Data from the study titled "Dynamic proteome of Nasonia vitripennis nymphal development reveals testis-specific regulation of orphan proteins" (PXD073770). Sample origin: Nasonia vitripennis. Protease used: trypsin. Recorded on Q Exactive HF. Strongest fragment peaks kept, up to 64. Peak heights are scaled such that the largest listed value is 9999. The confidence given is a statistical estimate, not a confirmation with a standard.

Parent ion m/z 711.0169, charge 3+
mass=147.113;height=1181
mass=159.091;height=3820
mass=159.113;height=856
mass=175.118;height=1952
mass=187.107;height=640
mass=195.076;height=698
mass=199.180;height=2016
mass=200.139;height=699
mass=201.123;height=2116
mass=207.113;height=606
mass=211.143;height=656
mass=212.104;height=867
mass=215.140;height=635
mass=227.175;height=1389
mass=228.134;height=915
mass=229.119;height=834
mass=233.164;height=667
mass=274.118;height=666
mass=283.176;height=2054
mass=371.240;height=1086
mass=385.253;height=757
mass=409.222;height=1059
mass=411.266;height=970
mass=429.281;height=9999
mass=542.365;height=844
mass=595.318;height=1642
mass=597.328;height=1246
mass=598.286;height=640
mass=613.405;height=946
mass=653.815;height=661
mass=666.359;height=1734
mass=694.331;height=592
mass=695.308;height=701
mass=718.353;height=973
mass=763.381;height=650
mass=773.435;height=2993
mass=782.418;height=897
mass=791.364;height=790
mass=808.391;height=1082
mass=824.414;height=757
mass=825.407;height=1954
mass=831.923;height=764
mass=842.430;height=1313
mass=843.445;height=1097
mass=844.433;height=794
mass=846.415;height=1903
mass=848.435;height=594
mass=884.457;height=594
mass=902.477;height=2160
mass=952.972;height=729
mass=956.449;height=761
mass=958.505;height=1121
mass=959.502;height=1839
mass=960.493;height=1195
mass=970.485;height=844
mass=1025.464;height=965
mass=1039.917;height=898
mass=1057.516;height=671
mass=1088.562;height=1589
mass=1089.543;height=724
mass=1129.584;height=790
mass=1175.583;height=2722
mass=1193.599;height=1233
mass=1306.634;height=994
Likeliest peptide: NPDGTLNLMSWEC[+57.0215]AIPGKK (very strong)
Formula: C92H147N25O29S2 | Precursor mass error: +2.4 ppm | Share of listed intensity explained: 51% | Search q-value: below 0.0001 | Observed mass: 2130.029 Da | Order not fixed by the main ion series: N1-P2, D3-L6, N7-L8, P16-K18
Labelled peaks: y1 (147.113), W immonium (159.091), b2-NH3 (195.076), int LN-CO (200.139), int IP (211.143), b2 (212.104), int TL (215.140), int LN (228.134), int SW (274.118), int PGK (283.176), y4 (429.281), y5 (542.365), b6 (598.286), y6 (613.405), y11 2+ (653.815), b7-NH3 (695.308), y7 (773.435), b8-NH3 (808.391), b8 (825.407), y8-H2O (884.457), y8 (902.477), b9 (956.449), b10-H2O (1025.464), y9 (1088.562), y10 (1175.583), y11 (1306.634)